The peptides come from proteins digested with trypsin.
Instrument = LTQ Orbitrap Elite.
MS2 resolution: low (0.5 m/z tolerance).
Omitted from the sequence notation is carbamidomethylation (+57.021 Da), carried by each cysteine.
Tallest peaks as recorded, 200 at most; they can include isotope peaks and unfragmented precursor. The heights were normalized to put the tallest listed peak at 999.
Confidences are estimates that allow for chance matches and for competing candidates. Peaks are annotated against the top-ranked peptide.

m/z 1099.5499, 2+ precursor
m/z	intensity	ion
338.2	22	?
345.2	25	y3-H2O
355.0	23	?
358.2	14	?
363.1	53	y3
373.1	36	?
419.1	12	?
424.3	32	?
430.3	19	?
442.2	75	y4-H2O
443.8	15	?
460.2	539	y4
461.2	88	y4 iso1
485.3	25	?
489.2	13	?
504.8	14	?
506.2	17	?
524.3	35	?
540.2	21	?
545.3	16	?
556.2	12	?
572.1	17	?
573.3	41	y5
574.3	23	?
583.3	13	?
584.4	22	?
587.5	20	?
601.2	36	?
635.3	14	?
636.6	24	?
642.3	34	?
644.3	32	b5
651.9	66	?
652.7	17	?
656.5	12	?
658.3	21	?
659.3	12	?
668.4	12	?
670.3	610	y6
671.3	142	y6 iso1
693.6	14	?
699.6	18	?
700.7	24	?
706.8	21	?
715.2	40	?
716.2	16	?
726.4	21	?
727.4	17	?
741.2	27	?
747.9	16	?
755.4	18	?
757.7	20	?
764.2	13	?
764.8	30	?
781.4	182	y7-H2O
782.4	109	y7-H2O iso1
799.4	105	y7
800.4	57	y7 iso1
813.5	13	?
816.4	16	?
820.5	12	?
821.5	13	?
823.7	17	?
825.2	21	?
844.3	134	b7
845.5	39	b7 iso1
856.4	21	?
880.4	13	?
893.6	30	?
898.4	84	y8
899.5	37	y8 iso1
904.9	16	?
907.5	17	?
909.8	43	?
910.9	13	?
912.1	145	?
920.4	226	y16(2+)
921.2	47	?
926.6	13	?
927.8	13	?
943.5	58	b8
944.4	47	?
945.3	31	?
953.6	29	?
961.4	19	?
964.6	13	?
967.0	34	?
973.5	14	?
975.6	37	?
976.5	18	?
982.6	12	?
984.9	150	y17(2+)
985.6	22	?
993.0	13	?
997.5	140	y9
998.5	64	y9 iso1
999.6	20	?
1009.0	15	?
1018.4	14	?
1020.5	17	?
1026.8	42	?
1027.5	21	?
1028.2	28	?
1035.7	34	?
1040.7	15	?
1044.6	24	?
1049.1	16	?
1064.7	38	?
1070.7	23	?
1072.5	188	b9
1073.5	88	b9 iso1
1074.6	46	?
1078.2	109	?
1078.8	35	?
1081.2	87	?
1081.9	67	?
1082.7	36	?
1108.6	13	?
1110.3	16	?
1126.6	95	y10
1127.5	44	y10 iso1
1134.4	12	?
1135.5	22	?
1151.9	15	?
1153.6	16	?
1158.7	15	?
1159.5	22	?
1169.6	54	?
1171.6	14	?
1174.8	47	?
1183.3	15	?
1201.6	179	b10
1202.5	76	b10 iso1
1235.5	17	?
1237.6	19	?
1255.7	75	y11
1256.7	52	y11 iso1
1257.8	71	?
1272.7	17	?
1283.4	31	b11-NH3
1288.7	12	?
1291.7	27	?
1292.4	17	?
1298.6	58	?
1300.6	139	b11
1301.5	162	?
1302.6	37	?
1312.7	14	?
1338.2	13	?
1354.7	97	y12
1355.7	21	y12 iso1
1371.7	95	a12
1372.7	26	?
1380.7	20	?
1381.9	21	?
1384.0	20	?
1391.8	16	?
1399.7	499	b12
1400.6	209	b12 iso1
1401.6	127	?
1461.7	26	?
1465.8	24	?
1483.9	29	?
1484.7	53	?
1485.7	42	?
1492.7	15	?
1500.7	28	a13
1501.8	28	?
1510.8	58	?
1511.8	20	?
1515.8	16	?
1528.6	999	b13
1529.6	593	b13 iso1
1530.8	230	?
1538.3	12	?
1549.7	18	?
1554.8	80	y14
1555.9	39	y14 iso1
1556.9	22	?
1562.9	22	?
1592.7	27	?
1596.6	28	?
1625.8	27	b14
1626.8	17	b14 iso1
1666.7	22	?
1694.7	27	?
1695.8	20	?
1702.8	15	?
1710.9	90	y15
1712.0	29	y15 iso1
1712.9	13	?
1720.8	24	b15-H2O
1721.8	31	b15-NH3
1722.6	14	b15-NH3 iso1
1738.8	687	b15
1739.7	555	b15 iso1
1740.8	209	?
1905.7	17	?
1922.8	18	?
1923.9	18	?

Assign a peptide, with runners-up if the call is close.
TEEQRAEVEEVVEPLPSEK
Estimated probability: 99%

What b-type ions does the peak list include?
b5, b7, b8, b9, b10, b11, b12, b13, b14 and b15.

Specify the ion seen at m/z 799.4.
m/z 799.4: y7, the last 7 residues (EPLPSEK), charge 1+.